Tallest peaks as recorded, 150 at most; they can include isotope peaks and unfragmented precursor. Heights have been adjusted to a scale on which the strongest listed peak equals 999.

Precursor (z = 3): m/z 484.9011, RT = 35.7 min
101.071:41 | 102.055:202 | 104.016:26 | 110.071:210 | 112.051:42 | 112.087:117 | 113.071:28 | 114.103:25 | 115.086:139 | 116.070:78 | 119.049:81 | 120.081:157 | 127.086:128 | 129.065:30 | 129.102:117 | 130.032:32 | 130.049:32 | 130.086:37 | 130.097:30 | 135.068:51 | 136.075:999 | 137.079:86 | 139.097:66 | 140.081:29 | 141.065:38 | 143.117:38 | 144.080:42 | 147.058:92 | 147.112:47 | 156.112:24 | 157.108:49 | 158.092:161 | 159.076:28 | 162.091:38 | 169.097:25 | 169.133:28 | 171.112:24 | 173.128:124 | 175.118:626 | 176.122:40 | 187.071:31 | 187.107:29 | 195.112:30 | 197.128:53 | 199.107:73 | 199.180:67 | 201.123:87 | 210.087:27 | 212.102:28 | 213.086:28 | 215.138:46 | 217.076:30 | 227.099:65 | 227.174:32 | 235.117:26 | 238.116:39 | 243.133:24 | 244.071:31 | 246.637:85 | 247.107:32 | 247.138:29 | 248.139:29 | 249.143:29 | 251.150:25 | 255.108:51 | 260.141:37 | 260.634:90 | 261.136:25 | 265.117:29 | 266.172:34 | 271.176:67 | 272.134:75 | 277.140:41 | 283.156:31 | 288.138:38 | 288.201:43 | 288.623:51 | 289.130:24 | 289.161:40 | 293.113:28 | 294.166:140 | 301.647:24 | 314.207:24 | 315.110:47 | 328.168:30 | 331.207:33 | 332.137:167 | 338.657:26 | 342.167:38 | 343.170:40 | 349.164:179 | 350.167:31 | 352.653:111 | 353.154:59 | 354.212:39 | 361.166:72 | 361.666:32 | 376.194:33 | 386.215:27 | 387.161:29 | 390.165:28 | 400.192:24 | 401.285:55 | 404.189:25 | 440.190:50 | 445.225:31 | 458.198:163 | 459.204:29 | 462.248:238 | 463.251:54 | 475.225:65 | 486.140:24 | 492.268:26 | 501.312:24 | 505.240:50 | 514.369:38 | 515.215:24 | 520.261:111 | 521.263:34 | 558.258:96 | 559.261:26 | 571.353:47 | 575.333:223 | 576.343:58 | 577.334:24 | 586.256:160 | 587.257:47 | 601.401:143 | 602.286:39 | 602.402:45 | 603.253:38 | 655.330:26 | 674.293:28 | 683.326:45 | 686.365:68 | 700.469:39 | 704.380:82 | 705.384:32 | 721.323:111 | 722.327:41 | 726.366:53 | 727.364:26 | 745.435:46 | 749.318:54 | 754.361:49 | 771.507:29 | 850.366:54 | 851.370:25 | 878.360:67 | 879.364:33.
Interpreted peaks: 175.118 y1, 349.164 y2, 462.248 y3, 575.333 y4, 704.380 y5, 187.071 b2, 343.170 b3, 458.198 b4, 586.256 b5, 749.318 b6, 878.360 b7, 157.108 y1-H2O, 158.092 y1-NH3, 332.137 y2-NH3, 445.225 y3-NH3, 686.365 y5-H2O, 440.190 b4-H2O, 159.076 a2, 558.258 a5, 721.323 a6, 850.366 a7, 387.161 int. DRD, 400.192 int. RDQ, 101.071 imm(Q), 102.055 imm(E), 112.087 imm(R-NH3), 136.075 imm(Y), 137.079 imm(Y) M+1, 176.122 y1 M+1, 350.167 y2 M+1, 459.204 b4 M+1, 463.251 y3 M+1, 559.261 a5 M+1, 587.257 b5 M+1, 705.384 y5 M+1, 722.327 a6 M+1, 851.370 a7 M+1, 879.364 b7 M+1
ID: ADRDQYELLC(pam)R (good, 90%)
Calculated monoisotopic mass: 1451.6827 Da; Matched intensity: 45%; Bonds covered: 9 of 10; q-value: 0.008; Order taken from the database: A1-D2

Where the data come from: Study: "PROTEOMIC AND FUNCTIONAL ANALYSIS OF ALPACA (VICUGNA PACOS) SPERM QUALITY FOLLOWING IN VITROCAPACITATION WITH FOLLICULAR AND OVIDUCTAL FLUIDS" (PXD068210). The analysed material came from Vicugna pacos. Experimental condition: material: follicular fluid; time: preovulatory (7-9 mm follicles). Protein cleavage by trypsin. MS/MS on Q Exactive, fragmentation by HCD.